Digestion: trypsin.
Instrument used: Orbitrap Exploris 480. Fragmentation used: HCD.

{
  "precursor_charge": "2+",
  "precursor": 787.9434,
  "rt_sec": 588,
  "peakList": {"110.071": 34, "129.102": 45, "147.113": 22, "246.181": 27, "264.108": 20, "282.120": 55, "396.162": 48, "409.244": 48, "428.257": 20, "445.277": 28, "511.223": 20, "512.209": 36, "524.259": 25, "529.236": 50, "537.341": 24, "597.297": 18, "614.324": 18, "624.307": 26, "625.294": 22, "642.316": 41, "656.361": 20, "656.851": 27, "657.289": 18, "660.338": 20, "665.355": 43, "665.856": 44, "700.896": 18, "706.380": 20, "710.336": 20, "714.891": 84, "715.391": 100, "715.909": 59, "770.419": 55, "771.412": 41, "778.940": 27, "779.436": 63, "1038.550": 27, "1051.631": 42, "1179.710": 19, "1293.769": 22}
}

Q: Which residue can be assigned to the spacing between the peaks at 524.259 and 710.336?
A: Observed 186.077, residue mass 186.079, matched to tryptophan (W).

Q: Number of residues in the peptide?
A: Peptide length = 13 residues.

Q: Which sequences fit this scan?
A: SGHNKWSKIKYVK (confidence 99%)

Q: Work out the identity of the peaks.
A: 715.391: b12^2 M+1 | 714.891: b12^2 | 779.436: prec-NH3^2 | 282.120: b3 | 409.244: y3 | 396.162: b4 | 129.102: y1-H2O | 665.856: b11^2 M+1 | 665.355: b11^2 | 1051.631: y8 | 110.071: Imm-H | 778.940: prec-H2O^2 | 246.181: y2 | 1038.550: b9 | 524.259: b5 | 537.341: y4 | 1293.769: y10 | 147.113: y1 | 710.336: b6 | 264.108: b3-H2O | 706.380: b12-NH3^2